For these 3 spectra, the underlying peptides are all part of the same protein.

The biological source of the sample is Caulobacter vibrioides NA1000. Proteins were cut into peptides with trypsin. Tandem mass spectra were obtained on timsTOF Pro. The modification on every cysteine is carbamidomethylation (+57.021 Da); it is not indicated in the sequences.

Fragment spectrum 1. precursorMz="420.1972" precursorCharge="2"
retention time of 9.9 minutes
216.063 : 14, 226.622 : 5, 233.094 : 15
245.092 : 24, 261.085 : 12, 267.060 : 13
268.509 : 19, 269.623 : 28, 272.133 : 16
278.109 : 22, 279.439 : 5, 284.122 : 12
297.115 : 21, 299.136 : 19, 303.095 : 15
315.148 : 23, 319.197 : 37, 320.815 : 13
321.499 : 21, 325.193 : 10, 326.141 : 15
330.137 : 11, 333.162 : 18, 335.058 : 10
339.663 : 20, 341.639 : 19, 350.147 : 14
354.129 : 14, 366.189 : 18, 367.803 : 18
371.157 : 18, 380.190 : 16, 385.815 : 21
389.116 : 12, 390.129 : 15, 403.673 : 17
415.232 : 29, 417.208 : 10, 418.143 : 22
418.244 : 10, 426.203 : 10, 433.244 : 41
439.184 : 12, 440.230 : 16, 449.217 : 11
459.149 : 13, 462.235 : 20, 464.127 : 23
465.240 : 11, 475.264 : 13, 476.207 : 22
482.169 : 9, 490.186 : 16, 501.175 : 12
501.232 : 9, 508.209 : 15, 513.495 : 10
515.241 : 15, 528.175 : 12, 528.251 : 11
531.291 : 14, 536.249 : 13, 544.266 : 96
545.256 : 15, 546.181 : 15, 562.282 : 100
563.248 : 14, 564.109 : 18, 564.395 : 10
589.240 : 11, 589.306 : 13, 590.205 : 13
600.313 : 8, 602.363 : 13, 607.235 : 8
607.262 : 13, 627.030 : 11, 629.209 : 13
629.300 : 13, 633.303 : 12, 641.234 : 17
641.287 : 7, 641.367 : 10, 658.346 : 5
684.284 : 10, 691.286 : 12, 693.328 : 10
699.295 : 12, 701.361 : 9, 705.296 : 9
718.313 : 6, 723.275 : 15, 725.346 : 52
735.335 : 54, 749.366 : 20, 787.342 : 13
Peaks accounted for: y3 at 319.197; y4 at 433.244; y5 at 562.282; y6 at 725.346; y4-H2O at 415.232; y5-H2O at 544.266; y5-NH3 at 545.256; b2-NH3 at 261.085; b3-NH3 at 390.129
Sequence: NYENTAK [98%]

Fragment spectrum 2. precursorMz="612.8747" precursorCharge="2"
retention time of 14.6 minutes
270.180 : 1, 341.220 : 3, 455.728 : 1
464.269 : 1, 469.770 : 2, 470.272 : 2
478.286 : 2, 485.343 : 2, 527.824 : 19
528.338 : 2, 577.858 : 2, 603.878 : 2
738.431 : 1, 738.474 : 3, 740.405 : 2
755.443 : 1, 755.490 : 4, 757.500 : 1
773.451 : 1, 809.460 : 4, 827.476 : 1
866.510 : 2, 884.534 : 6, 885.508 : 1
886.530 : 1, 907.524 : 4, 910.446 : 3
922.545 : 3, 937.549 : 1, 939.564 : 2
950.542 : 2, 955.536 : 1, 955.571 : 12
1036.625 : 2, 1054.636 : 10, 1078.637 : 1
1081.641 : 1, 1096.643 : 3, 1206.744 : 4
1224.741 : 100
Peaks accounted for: y4 at 485.343; y6 at 755.490; y7 at 884.534; y8 at 955.571; y8(2+) at 478.286; y9 at 1054.636; y9(2+) at 527.824; b3 at 270.180; b4 at 341.220; b7 at 740.405; b9 at 950.542; b10 at 1078.637; y6-NH3 at 738.474; y7-H2O at 866.510; y8-H2O at 937.549; y8-NH3(2+) at 469.770; y9-H2O at 1036.625; a9 at 922.545; parent-H2O(2+) at 603.878; parent at 1224.741; y8-NH3(2+) isotope at 470.272
Sequence: AVVAENRPLKK [99%]

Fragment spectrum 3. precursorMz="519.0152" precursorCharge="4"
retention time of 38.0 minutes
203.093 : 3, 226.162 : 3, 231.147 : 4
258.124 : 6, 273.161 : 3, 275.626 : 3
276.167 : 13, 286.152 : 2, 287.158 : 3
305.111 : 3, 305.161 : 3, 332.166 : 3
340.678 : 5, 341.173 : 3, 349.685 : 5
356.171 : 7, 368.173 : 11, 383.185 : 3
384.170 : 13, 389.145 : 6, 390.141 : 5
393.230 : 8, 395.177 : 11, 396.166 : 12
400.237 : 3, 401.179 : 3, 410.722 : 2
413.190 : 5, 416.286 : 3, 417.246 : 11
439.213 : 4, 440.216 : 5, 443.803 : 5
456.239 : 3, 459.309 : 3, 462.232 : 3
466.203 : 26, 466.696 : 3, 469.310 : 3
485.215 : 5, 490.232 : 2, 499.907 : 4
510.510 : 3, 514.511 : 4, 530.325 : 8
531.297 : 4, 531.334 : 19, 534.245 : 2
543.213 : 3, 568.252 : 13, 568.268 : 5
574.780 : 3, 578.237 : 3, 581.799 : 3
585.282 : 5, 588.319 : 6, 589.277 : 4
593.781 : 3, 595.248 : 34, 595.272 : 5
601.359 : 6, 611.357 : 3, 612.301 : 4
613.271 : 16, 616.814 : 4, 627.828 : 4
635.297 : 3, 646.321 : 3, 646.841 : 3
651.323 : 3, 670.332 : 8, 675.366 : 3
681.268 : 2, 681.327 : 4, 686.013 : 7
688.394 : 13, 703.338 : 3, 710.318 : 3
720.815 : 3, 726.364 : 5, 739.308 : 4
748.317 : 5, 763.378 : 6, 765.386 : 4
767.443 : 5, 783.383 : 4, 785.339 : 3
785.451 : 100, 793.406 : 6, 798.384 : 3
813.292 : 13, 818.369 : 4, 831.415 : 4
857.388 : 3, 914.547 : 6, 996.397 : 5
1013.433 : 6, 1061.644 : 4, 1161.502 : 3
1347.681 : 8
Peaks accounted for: y3 at 417.246; y4 at 530.325; y5 at 601.359; y6 at 688.394; y7 at 785.451; y7(2+) at 393.230; y10(2+) at 588.319; y12 at 1347.681; b3 at 413.190; b5 at 613.271; b6 at 726.364; b7 at 783.383; b9 at 1013.433; y2-H2O at 286.152; y7-H2O at 767.443; b2-H2O at 258.124; b3-H2O at 395.177; b3-NH3 at 396.166; b5-H2O at 595.272; b7-H2O(2+) at 383.185; b9-NH3 at 996.397; parent-H2O(4+) at 514.511; int FHA at 356.171; int FHAE at 485.215
Sequence: QFHAELGDDFKPSALLER [99%]

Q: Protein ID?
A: Multifunctional fatty acid oxidation complex subunit alpha FadJ (fadJ, A0A0H3CEI3).

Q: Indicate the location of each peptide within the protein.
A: AVVAENRPLKK (196-206), NYENTAK (350-356), QFHAELGDDFKPSALLER (668-685).

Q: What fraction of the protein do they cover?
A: That is 36 of 696 residues, so 5%.